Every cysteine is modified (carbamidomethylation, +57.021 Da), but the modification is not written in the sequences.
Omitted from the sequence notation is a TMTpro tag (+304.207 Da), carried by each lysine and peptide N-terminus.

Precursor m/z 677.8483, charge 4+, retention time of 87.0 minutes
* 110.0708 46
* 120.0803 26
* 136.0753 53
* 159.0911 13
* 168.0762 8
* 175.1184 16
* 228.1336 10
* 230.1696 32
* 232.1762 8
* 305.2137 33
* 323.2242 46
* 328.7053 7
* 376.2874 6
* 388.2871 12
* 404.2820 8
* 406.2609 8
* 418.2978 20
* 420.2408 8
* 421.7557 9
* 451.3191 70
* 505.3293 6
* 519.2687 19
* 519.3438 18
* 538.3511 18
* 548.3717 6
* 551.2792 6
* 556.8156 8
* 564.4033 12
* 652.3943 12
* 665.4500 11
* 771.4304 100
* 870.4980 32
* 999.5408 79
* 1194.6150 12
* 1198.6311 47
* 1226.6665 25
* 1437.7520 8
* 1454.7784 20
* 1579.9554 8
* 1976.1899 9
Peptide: LTHDVELNLDYEM[+15.9949]YNSK
Conf.: high, 99%
Modified residues: oxidation on M13
Elemental formula: C107[13C]14H188N24[15N]4O39S
Calculated monoisotopic mass: 2707.3660 Da
Matched intensity: 62%
Backbone bonds with an ion: 12 of 16
From protein: Transferrin receptor protein 1 (Tfrc, Q62351)
Residues: 604-620
Fragment annotation: {"110.07": "imm H", "136.08": "imm Y", "228.13": "internal-LN", "305.21": "cleaved tag", "328.71": "b3(2+)", "418.30": "b1", "451.32": "y1", "519.34": "b2", "538.35": "y2", "556.82": "b7(2+)", "652.39": "y3", "771.43": "b4", "870.50": "b5", "999.54": "b6", "1226.67": "b8", "1437.75": "b10-17", "1454.78": "b10"}

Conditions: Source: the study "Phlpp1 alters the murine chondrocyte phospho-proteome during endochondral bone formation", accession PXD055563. The analysed material came from Mus musculus. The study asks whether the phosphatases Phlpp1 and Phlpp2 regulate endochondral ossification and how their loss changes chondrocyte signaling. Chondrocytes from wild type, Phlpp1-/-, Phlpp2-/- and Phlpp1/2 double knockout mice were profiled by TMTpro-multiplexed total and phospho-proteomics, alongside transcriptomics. Digested with trypsin. Measurements were performed with Orbitrap Fusion Lumos as the instrument.